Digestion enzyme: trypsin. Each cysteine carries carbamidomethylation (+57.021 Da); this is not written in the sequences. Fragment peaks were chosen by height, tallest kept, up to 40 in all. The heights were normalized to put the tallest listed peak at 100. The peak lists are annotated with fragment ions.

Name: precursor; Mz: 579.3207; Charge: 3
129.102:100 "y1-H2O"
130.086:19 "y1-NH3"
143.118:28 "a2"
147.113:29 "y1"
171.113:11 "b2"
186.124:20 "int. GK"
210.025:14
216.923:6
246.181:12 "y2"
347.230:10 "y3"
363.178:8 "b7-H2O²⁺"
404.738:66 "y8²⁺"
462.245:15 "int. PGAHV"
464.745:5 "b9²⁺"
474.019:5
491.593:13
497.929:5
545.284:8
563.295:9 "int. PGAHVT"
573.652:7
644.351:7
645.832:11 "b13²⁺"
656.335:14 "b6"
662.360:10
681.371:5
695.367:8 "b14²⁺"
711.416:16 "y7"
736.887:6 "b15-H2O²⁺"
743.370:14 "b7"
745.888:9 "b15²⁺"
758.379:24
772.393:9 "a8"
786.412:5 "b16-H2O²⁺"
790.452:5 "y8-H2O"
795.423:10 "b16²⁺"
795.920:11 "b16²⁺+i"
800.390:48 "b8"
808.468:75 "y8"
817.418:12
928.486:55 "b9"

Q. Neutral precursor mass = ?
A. 1734.940 Da, from (m/z − 1.00728) × 3.

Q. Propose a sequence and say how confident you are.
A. AVAREESGKPGAHVTVK
Confidence in the match: high

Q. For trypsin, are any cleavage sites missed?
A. The chain stayed uncut after R4, which makes 1.

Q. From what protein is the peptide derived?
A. Heterogeneous nuclear ribonucleoproteins A2/B1 (HNRNPA2B1, P22626), residues 96 to 112.

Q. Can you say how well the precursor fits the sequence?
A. A theoretical m/z of 579.3198 puts the error at +1.5 ppm.

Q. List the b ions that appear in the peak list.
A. b2, b6, b7, b8, b9, b13, b14, b15 and b16.